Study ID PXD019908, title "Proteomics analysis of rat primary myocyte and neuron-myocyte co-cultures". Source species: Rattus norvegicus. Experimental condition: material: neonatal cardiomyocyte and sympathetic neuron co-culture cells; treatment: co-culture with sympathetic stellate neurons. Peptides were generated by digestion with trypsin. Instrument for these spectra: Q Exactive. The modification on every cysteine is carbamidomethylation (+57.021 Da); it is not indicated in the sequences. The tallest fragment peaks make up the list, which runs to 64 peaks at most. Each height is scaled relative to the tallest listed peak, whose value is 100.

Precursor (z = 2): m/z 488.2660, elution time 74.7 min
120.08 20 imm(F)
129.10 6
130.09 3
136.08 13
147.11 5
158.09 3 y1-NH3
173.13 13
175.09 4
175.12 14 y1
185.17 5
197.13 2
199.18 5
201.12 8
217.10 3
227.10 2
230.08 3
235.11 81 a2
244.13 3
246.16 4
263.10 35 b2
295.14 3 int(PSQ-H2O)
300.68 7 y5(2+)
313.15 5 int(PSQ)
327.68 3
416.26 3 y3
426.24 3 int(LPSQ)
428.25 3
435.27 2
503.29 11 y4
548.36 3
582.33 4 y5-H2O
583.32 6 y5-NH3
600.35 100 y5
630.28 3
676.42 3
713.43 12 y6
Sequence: DFLPSQLR
Certainty: 99%
Modifications: none
Cleavages seen: 5 of 7